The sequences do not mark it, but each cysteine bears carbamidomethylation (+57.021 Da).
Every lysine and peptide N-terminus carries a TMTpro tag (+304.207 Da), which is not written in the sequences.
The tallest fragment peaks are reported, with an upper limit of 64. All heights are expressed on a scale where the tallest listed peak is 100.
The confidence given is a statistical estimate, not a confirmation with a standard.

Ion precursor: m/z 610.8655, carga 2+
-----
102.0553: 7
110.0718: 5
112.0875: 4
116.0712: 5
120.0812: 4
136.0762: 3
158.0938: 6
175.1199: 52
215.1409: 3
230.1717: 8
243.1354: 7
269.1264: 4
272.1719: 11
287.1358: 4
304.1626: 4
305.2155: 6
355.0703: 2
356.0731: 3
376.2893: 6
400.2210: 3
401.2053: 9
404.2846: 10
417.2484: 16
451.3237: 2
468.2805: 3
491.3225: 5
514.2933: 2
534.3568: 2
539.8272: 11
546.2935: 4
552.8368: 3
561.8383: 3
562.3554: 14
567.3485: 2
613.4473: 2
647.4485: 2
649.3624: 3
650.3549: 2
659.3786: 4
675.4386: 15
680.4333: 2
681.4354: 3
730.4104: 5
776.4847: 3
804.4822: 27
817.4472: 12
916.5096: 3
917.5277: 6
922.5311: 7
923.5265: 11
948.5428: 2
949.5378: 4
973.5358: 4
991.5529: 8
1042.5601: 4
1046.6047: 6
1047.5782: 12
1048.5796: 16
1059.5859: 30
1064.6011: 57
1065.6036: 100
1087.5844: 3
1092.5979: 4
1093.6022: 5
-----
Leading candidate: VSALEIER
Est. probability: 99%
Backbone bonds with an ion: 7 of 7
Protein match: Malonate--CoA ligase ACSF3, mitochondrial (Acsf3, Q3URE1)
Taxon: Mus musculus
Neutral mass: 1219.716 Da
Stretches of unproven order: none
Annotated peaks:
* 175.1199 = y1
* 304.1626 = y2
* 417.2484 = y3
* 546.2935 = y4
* 659.3786 = y5
* 730.4104 = y6
* 817.4472 = y7
* 404.2846 = b1
* 491.3225 = b2
* 562.3554 = b3
* 675.4386 = b4
* 804.4822 = b5
* 1046.6047 = b7
* 158.0938 = y1-17
* 287.1358 = y2-17
* 400.2210 = y3-17
* 376.2893 = a1
* 534.3568 = a3
* 647.4485 = a4
* 776.4847 = a5
* 401.2053 = int. SALE
* 102.0553 = imm(E)
* 112.0875 = imm(R-17)
* 305.2155 = tag ion

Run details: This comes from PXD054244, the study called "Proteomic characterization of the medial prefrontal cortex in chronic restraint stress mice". Organism of origin: Mus musculus. The sample: material: medial prefrontal cortex. Proteolysis was carried out with trypsin. MS instrument: Orbitrap Fusion Lumos.